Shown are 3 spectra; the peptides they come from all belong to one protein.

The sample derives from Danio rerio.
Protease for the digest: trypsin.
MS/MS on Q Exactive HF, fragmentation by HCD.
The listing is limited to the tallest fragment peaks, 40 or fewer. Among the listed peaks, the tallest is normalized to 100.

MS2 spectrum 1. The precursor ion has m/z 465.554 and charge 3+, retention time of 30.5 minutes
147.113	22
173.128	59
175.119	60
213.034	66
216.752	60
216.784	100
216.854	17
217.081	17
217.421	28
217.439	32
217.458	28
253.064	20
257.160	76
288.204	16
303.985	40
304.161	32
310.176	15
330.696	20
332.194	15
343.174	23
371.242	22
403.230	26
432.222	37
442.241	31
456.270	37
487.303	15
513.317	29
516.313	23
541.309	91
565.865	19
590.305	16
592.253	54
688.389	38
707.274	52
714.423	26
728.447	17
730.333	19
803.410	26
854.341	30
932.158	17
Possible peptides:
1) ADRVVFDC[Carbamidomethyl]QER (99%)
Matched peaks:
- 175.119: y1
- 304.161: y2
- 432.222: y3
- 592.253: y4
- 707.274: y5
- 854.341: y6
- 343.174: b3
- 442.241: b4
- 541.309: b5
- 688.389: b6
- 803.410: b7
- 513.317: a5

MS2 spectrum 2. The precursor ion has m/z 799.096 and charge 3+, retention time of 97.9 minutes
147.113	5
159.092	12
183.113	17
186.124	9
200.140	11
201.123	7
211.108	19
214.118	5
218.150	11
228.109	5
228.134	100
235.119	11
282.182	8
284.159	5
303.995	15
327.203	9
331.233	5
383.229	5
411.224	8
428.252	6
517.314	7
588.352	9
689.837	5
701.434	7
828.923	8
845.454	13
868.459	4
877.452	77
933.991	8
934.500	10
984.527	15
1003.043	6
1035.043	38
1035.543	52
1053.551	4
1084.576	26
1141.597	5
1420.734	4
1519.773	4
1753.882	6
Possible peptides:
1) LNVTTIPHVM[Oxidation]TDQDIIAWIAK (99%)
Matched peaks:
- 147.113: y1
- 218.150: y2
- 331.233: y3
- 517.314: y4
- 588.352: y5
- 701.434: y6
- 1519.773: y13
- 828.923: y14^2
- 1753.882: y15
- 877.452: y15^2
- 933.991: y16^2
- 984.527: y17^2
- 1035.043: y18^2
- 1084.576: y19^2
- 1141.597: y20^2
- 228.134: b2
- 327.203: b3
- 428.252: b4
- 201.123: y2-NH3
- 845.454: y15-CH4SO^2
- 1003.043: y18-CH4SO^2
- 211.108: b2-NH3
- 411.224: b4-NH3
- 200.140: a2
- 186.124: internal NV-CO
- 214.118: internal NV
- 235.119: internal PH
- 159.092: imm(W)
- 934.500: y16^2 M+1
- 1035.543: y18^2 M+1

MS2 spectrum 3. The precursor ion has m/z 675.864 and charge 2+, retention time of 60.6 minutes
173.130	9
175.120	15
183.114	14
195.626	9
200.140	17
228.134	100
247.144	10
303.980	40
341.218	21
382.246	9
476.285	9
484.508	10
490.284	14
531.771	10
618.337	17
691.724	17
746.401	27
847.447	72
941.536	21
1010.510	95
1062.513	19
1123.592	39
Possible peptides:
1) INIYTQQAIMR (99%)
Matched peaks:
- 175.120: y1
- 490.284: y4
- 618.337: y5
- 746.401: y6
- 847.447: y7
- 1010.510: y8
- 1123.592: y9
- 228.134: b2
- 341.218: b3
- 200.140: a2

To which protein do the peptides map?
Regulator of G-protein signaling 9a isoform X1 (rgs9a, A0AC58IZN6).

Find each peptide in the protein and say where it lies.
LNVTTIPHVMTDQDIIAWIAK (44-64), ADRVVFDCQER (178-188), INIYTQQAIMR (228-238).

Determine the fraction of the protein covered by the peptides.
They account for 43 of the protein's 480 residues (9%).